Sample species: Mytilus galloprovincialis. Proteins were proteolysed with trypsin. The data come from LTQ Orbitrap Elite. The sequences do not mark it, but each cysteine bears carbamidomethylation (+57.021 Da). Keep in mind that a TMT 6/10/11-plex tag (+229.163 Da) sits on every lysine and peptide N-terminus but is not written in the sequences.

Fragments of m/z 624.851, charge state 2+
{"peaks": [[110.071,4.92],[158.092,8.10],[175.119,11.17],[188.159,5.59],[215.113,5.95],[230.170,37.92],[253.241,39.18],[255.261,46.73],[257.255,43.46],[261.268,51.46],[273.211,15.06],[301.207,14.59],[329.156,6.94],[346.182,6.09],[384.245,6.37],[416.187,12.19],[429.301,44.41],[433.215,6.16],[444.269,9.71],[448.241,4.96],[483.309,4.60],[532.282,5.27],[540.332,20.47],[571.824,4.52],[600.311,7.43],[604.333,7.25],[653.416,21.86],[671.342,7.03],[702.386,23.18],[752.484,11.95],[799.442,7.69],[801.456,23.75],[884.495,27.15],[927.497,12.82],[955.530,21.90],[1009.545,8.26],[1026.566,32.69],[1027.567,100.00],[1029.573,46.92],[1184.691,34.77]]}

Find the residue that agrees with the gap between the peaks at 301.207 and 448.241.
The difference is 147.034, which corresponds to methionine (M) with oxidation, residue mass 147.035.

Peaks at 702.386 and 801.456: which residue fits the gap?
For a gap of 99.070, the match is valine (V), with residue mass 99.068.

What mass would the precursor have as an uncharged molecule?
Using (m/z − 1.00728) × 2, the mass is 1247.687 Da.

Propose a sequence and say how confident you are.
AM[+15.9949]VGIVSGGGR
Posterior probability: 99%

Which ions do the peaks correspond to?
{"y1": 175.119, "y4": 346.182, "y5": 433.215, "y6": 532.282, "y8": 702.386, "y9": 801.456, "b1": 301.207, "b2": 448.241, "b4": 604.333, "y1-NH3": 158.092, "y2-NH3": 215.113, "y4-NH3": 329.156, "y5-NH3": 416.187, "y10-CH4SO": 884.495, "b2-CH4SO": 384.245, "b3-CH4SO": 483.309, "b4-CH4SO": 540.332, "b5-CH4SO": 653.416, "b6-CH4SO": 752.484, "a1": 273.211, "tag ion": 230.170}

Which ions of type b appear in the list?
b1, b2 and b4.

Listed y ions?
y1, y4, y5, y6, y8 and y9.